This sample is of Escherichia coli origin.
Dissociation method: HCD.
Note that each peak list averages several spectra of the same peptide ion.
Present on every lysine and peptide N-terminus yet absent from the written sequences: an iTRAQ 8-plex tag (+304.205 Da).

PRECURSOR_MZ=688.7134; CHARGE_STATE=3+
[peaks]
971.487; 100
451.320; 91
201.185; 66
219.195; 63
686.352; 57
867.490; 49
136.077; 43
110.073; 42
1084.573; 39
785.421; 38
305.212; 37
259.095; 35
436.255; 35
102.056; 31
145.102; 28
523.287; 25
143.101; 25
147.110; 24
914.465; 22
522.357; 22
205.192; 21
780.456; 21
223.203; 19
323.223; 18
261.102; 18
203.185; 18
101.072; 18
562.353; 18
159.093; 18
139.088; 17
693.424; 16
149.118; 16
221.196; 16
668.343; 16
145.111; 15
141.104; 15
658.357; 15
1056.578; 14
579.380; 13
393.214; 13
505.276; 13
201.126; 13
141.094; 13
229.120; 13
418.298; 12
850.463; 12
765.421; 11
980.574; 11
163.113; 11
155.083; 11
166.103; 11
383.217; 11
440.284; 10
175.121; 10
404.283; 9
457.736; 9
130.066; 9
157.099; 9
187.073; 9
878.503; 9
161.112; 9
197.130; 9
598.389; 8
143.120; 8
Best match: MSYVEGLLSSNQK 99%
Calculated monoisotopic mass: 2063.1182 Da; Matched intensity: 53%; Cleavages seen: 12 of 12; Protein match: Phosphate acetyltransferase (pta, P0A9M8); Location: 72-84; Protein's organism: Escherichia coli
Fragment annotation: 101.072 is imm(Q); 102.056 is imm(E); 136.077 is imm(Y); 187.073 is EG internal; 201.126 is LS internal; 229.120 is VE internal; 305.212 is intact tag; 436.255 is b1+; 451.320 is y1+; 505.276 is b2-H2O+; 523.287 is b2+; 562.353 is y2-NH3+; 579.380 is y2+; 658.357 is a3+; 668.343 is b3-H2O+; 686.352 is b3+; 693.424 is y3+; 780.456 is y4+; 785.421 is b4+; 850.463 is y5-NH3+; 867.490 is y5+; 914.465 is b5+; 971.487 is b6+; 980.574 is y6+; 1056.578 is a7+; 1084.573 is b7+